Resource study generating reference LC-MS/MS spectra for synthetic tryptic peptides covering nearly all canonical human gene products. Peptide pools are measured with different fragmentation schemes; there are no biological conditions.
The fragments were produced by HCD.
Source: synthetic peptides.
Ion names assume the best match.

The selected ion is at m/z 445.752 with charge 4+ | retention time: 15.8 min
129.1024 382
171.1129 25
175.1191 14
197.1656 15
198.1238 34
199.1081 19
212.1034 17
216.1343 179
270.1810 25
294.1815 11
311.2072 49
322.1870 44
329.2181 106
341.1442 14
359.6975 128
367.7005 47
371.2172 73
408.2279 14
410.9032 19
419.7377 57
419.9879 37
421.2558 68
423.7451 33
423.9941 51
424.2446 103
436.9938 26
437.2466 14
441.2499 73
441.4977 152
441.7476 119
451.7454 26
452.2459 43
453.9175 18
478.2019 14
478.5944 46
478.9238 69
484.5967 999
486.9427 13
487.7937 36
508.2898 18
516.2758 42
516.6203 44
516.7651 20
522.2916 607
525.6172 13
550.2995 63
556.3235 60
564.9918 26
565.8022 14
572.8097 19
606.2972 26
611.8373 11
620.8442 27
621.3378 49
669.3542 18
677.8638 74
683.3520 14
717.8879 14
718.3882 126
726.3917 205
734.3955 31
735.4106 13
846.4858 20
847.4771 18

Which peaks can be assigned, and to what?
y1 +R 175.1191, y2 +F 322.1870, y3 +V 421.2558, y4 +E 550.2995, y5 +A 621.3378, y6 +P 718.3882, y6^2 359.6975, y7 +K 846.4858, y7^2 423.7451, y8^2 +K 487.7937, y9^2 +H 556.3235, y9^3 371.2172, y10^2 +E 620.8442, y11^2 +N 677.8638, y11^3 452.2459, y12^2 +P 726.3917, y12^3 484.5967, y13^3 +I 522.2916, y14^3 +K 564.9918, y14^4 423.9941, b2 +SK 216.1343, b3 +I 329.2181, b6 +PNE 669.3542, b11^3 410.9032, b12^3 +E 453.9175, b13^3 +V 486.9427, y10-H2O^2 611.8373, b2-H2O 198.1238, b2-NH3 199.1081, b3-H2O 311.2072, parent-H2O^4 441.2499, parent-NH3^4 441.4977, PN internal 212.1034, PNE internal 341.1442, PNEH internal 478.2019, PNEHK internal 606.2972, PNEHKK internal 734.3955, y14^4 13C 424.2446, parent-NH3^4 13C 441.7476

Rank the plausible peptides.
SKIPNEHKKPAEVFR [high]